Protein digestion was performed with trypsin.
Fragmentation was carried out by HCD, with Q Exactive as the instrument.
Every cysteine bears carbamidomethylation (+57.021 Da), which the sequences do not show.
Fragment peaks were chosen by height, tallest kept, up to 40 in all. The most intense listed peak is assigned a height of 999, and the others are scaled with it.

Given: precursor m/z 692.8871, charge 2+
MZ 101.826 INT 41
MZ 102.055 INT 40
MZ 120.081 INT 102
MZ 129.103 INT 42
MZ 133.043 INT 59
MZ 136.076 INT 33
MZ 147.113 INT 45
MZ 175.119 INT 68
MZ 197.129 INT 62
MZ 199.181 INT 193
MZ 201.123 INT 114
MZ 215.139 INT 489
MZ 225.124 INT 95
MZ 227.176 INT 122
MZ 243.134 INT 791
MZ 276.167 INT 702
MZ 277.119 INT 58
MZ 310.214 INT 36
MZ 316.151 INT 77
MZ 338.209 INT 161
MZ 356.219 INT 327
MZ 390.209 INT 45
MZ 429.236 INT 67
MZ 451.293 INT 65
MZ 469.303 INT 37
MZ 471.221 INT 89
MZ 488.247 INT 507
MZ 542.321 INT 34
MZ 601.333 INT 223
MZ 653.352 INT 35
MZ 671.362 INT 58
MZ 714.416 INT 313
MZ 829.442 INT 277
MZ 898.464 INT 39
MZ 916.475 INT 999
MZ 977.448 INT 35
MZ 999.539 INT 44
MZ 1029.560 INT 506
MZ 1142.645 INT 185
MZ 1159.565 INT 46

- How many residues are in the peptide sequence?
  Residues: 12.

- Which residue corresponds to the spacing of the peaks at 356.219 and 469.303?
  The observed gap, 113.084, agrees with the residue mass of leucine or isoleucine (L/I), 113.084.

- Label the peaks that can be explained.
  y(1) (175.119); y(2) (276.167); y(4) (488.247); y(5) (601.333); y(6) (714.416); y(7) (829.442); y(8) (916.475); y(9) (1029.560); y(10) (1142.645); b(2) (243.134); b(3) (356.219); b(4) (469.303); b(6) (671.362); y(4)-NH3 (471.221); y(8)-H2O (898.464); b(2)-H2O (225.124); b(3)-H2O (338.209); b(4)-H2O (451.293); b(6)-H2O (653.352); a(1) (102.055); a(2) (215.139); int. LL-CO (199.181); int. LS (201.123); int. LL (227.176); int. LSD (316.151); int. LLSD (429.236)

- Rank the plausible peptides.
  ELLLSDLLPDTR, 0.99

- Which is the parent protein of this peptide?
  CCAAT/enhancer-binding protein zeta (RCJMB04_24e3, Q5ZIQ7, Gallus gallus), residues 311 to 322 (shared; other genes: 2).

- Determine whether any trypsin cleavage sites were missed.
  Count: 0.